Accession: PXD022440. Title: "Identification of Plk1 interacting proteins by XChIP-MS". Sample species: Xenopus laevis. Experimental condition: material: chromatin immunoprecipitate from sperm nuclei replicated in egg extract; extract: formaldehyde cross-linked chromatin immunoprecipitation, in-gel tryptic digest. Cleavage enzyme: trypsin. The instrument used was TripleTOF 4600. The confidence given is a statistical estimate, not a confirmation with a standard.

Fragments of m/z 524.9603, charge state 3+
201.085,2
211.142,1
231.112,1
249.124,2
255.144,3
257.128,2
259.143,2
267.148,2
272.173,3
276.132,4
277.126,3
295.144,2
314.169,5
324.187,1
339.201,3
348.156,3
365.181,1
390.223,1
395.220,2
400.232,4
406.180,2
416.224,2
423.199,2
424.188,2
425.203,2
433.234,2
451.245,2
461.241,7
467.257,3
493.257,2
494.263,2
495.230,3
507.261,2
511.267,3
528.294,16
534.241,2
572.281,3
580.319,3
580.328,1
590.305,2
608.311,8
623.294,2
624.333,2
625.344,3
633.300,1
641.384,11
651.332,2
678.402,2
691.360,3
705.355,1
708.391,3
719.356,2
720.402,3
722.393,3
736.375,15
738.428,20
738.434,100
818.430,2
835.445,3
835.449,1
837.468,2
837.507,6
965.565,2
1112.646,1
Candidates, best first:
- LAEFFQVPLQQPR, probability 0.99
Formula: C74H113N19O19 | Explained intensity: 41% | Bond coverage: 9 of 12 | Protein's organism: Xenopus laevis | Order not fixed by the main ion series: L1-E3, P12-R13
Peaks accounted for: {"y2-NH3": 255.14, "y2": 272.17, "b3": 314.17, "int AEF": 348.16, "y3": 400.23, "int EFF-H2O": 406.18, "int EFF": 424.19, "b4": 461.24, "int AEFF": 495.23, "y4-NH3": 511.27, "y4": 528.29, "a5": 580.32, "b5-H2O": 590.31, "b5": 608.31, "y5": 641.38, "b6-NH3": 719.36, "b6": 736.38, "y6": 738.43, "b7-NH3": 818.43, "b7": 835.45, "y7": 837.51, "y8": 965.57, "y9": 1112.65}